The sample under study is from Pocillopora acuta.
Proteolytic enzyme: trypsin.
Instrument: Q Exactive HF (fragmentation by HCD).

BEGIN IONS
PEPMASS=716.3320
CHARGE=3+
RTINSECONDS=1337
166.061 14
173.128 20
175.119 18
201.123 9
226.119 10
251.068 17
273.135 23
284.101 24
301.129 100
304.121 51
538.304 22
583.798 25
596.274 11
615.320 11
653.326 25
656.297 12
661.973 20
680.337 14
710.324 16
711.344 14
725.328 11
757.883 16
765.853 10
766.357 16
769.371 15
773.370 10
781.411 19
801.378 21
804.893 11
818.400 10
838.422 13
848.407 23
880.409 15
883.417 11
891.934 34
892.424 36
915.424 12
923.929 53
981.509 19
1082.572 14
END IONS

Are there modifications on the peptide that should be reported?
Yes, report oxidation on M10.

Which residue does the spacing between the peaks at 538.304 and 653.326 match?
The peaks are 115.022 apart, matching aspartate (D) with residue mass 115.027.

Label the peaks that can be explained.
- 173.128: int. SL-CO
- 175.119: y1
- 201.123: int. SL
- 273.135: a2
- 301.129: b2
- 538.304: y4
- 615.320: y10++
- 653.326: y5
- 661.973: y18+++
- 710.324: p-H2O+++
- 765.853: y13++
- 766.357: y13++ 13C
- 781.411: y6
- 801.378: y14++
- 848.407: y16-CH4SO++
- 880.409: y16++
- 891.934: y17-CH4SO++
- 915.424: y17-NH3++
- 923.929: y17++
- 1082.572: y9

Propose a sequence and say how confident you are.
YHSSAAGDEM[+15.9949]TSLKDYVTR, 0.99